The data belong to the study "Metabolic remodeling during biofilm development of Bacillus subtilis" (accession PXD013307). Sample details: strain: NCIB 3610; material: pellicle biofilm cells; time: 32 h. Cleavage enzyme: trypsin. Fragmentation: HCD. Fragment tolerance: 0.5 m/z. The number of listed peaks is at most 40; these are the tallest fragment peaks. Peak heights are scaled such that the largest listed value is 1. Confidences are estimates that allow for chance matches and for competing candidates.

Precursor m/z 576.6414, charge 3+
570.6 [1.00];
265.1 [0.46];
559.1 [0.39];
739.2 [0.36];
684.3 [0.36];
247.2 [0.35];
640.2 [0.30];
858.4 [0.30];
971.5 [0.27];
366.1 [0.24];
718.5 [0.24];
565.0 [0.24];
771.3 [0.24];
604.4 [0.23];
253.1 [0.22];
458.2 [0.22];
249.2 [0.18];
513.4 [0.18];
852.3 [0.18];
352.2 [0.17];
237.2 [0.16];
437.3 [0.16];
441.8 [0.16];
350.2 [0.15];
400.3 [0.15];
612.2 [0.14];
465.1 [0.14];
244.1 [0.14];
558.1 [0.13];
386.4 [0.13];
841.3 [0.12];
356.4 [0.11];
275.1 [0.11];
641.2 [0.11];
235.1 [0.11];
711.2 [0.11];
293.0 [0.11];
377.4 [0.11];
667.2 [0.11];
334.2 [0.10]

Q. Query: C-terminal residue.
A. Lysine, symbol K.

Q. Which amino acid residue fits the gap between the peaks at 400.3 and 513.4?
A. The gap comes to 113.1. The residue that fits is leucine or isoleucine (L/I), residue mass 113.1.

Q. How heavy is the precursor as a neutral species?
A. That works out to 1726.902 Da: (m/z − 1.00728) × 3.

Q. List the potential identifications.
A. {"EYLDHVLSSNGLRPK": "99%"}

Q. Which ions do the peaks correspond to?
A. 244.1 = y2, 265.1 = a2, 275.1 = b2-H2O, 293.0 = b2, 386.4 = y7++, 400.3 = y3, 441.8 = y12+++, 513.4 = y4, 570.6 = prec-H2O+++, 604.4 = y11++, 640.2 = b5-H2O, 641.2 = b5-H2O isotope, 684.3 = y6, 718.5 = y13++, 771.3 = y7, 858.4 = y8, 971.5 = y9

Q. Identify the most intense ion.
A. m/z: 570.6 | Ion: prec-H2O+++ | Description: the whole peptide after loss of water